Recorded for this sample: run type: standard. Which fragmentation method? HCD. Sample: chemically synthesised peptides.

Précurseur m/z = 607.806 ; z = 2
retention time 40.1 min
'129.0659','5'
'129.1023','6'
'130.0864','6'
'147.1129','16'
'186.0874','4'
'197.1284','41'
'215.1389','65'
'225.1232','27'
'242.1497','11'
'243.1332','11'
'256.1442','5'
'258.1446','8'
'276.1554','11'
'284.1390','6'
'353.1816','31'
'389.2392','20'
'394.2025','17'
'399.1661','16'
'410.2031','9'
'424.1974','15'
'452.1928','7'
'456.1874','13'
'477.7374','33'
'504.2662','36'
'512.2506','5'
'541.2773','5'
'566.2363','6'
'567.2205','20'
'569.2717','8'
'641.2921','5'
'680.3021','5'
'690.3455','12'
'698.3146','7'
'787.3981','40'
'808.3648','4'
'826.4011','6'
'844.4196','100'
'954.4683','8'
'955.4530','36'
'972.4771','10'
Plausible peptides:
1. ELQGPWDLEK (confidence 99%)
Modified residues: none
Formula: C55H83N13O18
Marked peaks:
y7	844.4196
a2	215.1389
y6	787.3981
y4	504.2662
y8-NH3	955.4530
y8-H2O(2+)	477.7374
b3-H2O	353.1816
b2-H2O	225.1232
y3	389.2392
y6(2+)	394.2025
int. PWD	399.1661
y1	147.1129
int. GPWD	456.1874
y5	690.3455
b2	243.1332
int. LQ	242.1497
y2	276.1554
y8	972.4771
b4-H2O	410.2031
y2-H2O	258.1446
y8-H2O	954.4683
y1-NH3	130.0864
y1-H2O	129.1023
y7-H2O	826.4011
int. PW	284.1390
int. PWDLE	641.2921
int. PWDL	512.2506
int. PW-CO	256.1442
int. QG	186.0874
b7-H2O	808.3648